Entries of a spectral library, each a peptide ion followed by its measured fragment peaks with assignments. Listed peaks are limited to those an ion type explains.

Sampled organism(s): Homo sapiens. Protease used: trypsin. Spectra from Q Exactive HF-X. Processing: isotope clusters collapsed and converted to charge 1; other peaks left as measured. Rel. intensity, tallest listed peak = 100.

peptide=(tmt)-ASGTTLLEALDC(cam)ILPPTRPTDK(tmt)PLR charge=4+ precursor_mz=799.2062
- 102.055 = 20 E immonium
- 175.119 = 29 y1
- 230.170 = 51 tag ion
- 243.134 = 13 internal LE
- 629.346 = 15 b5-18
- 647.356 = 44 b5
- 742.430 = 22 b6-18
- 742.514 = 43 y4
- 760.441 = 80 b6
- 873.526 = 40 b7
- 1002.567 = 34 b8
- 1073.604 = 23 b9
- 1489.872 = 27 y11-17
- 1506.896 = 100 y11
- 1619.981 = 40 y12
- 1733.062 = 17 y13
- 1893.095 = 58 y14
- 2008.122 = 63 y15
- 2121.206 = 27 y16
- 2192.244 = 32 y17
- 2321.288 = 21 y18
How sure: high, 99%

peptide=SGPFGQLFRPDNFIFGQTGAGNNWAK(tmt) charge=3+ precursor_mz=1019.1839
- 101.071 = 8 Q immonium
- 120.081 = 34 F immonium
- 186.087 = 9 internal GQ
- 217.134 = 18 internal PF-28
- 230.170 = 48 tag ion
- 242.113 = 16 b3
- 245.128 = 8 internal PF
- 287.134 = 7 internal GQT
- 327.130 = 13 internal PDN
- 376.275 = 74 y1
- 430.208 = 9 internal PFGQ
- 446.202 = 10 b5
- 447.313 = 100 y2
- 474.197 = 11 internal PDNF
- 633.393 = 43 y3
- 747.435 = 31 y4
- 861.478 = 9 y5
- 918.500 = 45 y6
- 989.537 = 11 y7
- 990.515 = 34 b9
- 1029.533 = 9 y8-17
- 1046.559 = 40 y8
- 1147.603 = 23 y9
- 1202.594 = 19 b11
- 1316.639 = 14 b12
- 1332.688 = 10 y11
- 1435.709 = 22 a13
- 1463.706 = 37 b13
- 1479.747 = 12 y12
- 1548.794 = 27 a14
- 1576.790 = 12 b14
How sure: high, 99%

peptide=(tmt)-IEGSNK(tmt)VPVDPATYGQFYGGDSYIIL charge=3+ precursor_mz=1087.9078
- 120.081 = 6 F immonium
- 136.076 = 18 Y immonium
- 230.170 = 7 tag ion
- 245.186 = 4 y2
- 251.103 = 2 internal SY
- 312.155 = 2 internal PVD
- 317.110 = 2 internal GGDS
- 343.254 = 3 b1
- 349.150 = 3 internal YGQ
- 393.140 = 3 internal YGGD
- 472.297 = 3 b2
- 618.288 = 2 internal PATYGQ
- 1158.725 = 13 a7
- 1186.720 = 55 b7
- 1354.846 = 4 a9
- 1382.841 = 16 b9
- 1497.869 = 100 b10
- 1594.919 = 3 b11
- 1665.958 = 15 b12
- 1748.996 = 17 b13-18
- 1767.006 = 14 b13
- 1902.079 = 2 a14
- 1912.060 = 4 b14-18
- 1930.069 = 5 b14
- 1987.094 = 11 b15
- 2087.154 = 5 a16
- 2115.149 = 20 b16
- 2234.224 = 3 a17
- 2262.219 = 13 b17
- 2425.284 = 2 b18
How sure: high, 99%